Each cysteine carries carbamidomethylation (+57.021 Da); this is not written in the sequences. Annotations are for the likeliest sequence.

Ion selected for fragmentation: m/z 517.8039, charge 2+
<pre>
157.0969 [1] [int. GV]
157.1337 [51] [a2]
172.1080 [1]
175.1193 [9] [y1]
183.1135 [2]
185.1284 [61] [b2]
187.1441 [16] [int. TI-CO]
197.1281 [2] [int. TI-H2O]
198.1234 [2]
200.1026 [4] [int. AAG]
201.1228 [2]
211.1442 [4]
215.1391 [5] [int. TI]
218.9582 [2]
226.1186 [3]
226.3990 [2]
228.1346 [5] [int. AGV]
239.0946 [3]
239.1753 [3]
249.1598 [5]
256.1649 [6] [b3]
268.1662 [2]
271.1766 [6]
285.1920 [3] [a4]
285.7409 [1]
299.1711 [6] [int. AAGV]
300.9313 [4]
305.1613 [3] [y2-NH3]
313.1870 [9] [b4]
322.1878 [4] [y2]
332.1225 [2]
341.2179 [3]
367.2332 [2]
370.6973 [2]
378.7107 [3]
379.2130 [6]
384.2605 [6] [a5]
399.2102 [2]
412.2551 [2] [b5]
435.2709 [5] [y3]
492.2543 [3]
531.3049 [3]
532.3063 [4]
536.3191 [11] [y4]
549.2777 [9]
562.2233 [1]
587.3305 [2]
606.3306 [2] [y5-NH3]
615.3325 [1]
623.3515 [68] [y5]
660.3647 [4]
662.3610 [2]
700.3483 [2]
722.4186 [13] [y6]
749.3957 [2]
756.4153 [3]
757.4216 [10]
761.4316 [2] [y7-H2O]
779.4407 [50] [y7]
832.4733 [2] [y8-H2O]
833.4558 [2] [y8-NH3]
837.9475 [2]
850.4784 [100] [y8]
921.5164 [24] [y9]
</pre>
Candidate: LAAGVSTIFR
Confidence: secure
Could also be: -
Calculated mass: 1033.5920 Da; Precursor mass error: +1.2 ppm; Bond coverage: 9 of 9; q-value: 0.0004; Residues the ladder does not order: none

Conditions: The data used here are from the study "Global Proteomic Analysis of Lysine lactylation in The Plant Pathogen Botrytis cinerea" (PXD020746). The digest was prepared with trypsin. Peptides were fragmented with HCD and the spectra were recorded on Q Exactive HF.